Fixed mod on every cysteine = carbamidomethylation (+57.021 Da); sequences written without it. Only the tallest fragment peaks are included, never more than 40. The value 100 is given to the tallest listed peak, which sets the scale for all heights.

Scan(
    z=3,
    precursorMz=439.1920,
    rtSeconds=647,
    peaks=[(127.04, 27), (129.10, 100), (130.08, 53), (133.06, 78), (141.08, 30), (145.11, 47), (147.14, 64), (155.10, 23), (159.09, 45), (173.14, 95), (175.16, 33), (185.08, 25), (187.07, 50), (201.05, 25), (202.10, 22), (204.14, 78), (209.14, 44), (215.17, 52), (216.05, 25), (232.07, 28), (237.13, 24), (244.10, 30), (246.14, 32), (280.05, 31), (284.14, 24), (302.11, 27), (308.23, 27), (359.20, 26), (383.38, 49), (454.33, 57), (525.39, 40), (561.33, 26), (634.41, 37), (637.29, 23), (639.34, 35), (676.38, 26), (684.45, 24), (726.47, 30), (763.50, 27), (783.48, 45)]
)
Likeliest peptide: DGECAGSNAAHVK
P(correct): 0.99
Mods: only the fixed ones
Elemental formula: C51H82N18O21S
Calculated monoisotopic mass: 1314.5623 Da
Matched intensity: 36%
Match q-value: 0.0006
From protein: ShKT domain-containing protein (AB1Y20_010548, A0AB34IRD8)
Position in protein: 37-49
Species: Prymnesium parvum
Order not shown by the fragments: D1-G2, C4-A5
Matched peaks:
147.14,y1+
246.14,y2+
383.38,y3+
454.33,y4+
525.39,y5+
639.34,y6+
726.47,y7+
783.48,y8+
173.14,b2+
302.11,b3+
155.10,b2-H2O+
284.14,b3-H2O+
145.11,a2+

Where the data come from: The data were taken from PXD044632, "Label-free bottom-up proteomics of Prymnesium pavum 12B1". The sample derives from Prymnesium parvum. The sample: strain: 12B1; material: lyophilized cell pellet; extract: tryptic peptides (urea/SDS lysate). Proteolytic enzyme: trypsin. Measured on Orbitrap Fusion (HCD). Fragment tolerance: 0.5 m/z.